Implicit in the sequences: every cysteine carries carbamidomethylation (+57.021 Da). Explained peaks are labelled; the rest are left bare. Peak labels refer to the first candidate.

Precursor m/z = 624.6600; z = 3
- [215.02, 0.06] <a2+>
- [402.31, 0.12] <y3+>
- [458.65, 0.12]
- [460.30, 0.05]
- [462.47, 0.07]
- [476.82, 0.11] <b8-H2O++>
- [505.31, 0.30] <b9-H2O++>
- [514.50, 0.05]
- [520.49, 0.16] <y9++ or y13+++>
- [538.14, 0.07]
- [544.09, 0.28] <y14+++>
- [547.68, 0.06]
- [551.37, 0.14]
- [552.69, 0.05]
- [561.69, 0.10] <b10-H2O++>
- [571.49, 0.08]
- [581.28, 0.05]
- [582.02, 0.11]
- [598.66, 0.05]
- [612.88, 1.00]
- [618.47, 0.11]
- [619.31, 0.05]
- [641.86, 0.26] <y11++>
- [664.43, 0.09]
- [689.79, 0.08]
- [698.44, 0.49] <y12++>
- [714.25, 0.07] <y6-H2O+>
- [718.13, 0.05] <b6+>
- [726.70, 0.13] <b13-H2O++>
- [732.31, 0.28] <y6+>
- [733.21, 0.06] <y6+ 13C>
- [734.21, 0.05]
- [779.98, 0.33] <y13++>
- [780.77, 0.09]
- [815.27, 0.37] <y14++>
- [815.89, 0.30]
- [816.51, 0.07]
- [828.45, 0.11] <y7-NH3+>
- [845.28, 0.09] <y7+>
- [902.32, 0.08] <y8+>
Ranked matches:
* ELAYLKDHGINTDNLR	99%
PTMs: none | Calculated mass: 1870.9537 Da | Precursor error: +2.4 ppm | Explained intensity: 56% | Backbone bonds with an ion: 9 of 15 | Protein's organism: Trichococcus patagoniensis | Observed mass: 1870.958 Da

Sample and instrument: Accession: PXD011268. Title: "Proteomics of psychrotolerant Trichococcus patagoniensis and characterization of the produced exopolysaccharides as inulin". This sample is of Trichococcus patagoniensis origin. Sample conditions: strain: DSM 18806T; material: cells; treatment: growth at 30 °C; extract: French press lysate, in-gel tryptic digest; fraction: gel slice b. Digestion enzyme: trypsin. MS/MS on LTQ Orbitrap, fragmentation by CID. Fragments were measured at unit resolution, so match them within 0.5 m/z.